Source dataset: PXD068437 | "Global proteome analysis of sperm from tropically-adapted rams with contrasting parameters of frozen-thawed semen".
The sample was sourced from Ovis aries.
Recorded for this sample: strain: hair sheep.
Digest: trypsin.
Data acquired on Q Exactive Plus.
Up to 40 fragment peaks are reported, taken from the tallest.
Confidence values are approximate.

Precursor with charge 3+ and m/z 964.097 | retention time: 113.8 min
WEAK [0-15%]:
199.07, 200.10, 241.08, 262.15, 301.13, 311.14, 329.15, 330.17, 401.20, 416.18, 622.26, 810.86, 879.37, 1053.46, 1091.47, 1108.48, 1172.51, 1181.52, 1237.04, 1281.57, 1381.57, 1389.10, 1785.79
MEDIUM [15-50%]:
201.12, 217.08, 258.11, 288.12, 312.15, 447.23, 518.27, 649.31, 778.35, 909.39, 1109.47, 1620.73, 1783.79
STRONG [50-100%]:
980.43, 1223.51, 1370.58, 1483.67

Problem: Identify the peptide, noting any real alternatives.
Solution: ISEAQEQSSFYHLFNEAMEMAGQSR - 99%

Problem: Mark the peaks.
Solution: 199.07 -> int(SE-H2O), 200.10 -> int(AQ), 201.12 -> b2, 217.08 -> int(SE), 258.11 -> int(QE), 262.15 -> y2, 288.12 -> int(SEA), 301.13 -> int(YH), 311.14 -> int(EAQ-H2O), 312.15 -> b3-H2O, 329.15 -> int(EAQ), 330.17 -> b3, 401.20 -> b4, 416.18 -> int(SEAQ), 447.23 -> y4, 518.27 -> y5, 649.31 -> y6, 778.35 -> y7, 810.86 -> y14^2+, 909.39 -> y8, 980.43 -> y9, 1091.47 -> y10-H2O, 1108.48 -> y19-NH3^2+, 1109.47 -> y10, 1172.51 -> y20-H2O^2+, 1181.52 -> y20^2+, 1223.51 -> y11, 1237.04 -> y21-NH3^2+, 1370.58 -> y12, 1389.10 -> y24^2+, 1483.67 -> y13, 1620.73 -> y14, 1783.79 -> y15